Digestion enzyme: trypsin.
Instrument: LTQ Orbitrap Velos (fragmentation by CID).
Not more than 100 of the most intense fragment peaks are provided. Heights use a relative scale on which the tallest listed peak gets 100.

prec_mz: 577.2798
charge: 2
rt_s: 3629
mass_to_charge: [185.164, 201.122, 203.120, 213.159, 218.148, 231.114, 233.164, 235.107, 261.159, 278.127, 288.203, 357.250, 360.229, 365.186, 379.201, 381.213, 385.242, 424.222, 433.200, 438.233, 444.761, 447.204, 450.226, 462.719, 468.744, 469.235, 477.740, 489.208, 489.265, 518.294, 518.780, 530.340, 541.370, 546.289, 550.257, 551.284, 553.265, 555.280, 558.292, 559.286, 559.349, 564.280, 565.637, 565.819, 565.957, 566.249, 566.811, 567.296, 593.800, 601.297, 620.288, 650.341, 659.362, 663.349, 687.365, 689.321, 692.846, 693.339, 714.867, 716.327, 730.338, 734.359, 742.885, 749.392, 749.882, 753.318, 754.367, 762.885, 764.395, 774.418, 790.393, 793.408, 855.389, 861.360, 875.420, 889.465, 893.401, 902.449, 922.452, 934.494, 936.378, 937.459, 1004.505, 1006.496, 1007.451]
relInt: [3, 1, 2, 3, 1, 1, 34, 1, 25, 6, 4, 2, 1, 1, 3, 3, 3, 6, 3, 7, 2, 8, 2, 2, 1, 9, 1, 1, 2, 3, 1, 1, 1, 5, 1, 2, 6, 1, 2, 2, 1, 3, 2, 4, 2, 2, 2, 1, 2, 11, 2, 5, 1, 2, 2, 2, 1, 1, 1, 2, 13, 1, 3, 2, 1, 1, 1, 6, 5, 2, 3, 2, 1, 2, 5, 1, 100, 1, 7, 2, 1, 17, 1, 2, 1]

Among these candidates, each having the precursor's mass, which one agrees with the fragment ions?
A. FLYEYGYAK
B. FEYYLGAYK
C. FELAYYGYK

A
Matched b and y fragment ions: 12 for A, 5 for B and 2 for C.

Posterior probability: 99%
Peak assignments: y2 at 218.148; y3 at 381.213; y4 at 438.233; y5 at 601.297; y6 at 730.338; y7 at 893.401; y7(2+) at 447.204; b2 at 261.159; b3 at 424.222; b4 at 553.265; b5 at 716.327; b8 at 1007.451; y2-NH3 at 201.122; a2 at 233.164; internal YA at 235.107